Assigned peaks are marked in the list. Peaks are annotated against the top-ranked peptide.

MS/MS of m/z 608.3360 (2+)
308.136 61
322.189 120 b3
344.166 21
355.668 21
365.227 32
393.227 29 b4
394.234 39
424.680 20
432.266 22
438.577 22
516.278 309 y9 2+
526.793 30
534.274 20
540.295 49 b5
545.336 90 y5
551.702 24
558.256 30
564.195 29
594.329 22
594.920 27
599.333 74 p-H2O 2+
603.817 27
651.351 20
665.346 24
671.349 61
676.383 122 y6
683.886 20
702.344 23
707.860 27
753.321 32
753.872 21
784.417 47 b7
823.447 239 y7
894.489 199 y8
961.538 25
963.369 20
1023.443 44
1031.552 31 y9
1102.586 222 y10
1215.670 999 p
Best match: IAHAFMLTGVR
Assignment confidence: almost certain
Runners-up: none
Monoisotopic mass: 1214.6594 Da

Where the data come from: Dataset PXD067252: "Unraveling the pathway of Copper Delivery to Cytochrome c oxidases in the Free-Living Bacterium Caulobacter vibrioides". Organism(s): Caulobacter vibrioides NA1000. Sample conditions: strain: NA1000; material: whole cells. Digestion protease: trypsin. Instrument for these spectra: timsTOF Pro.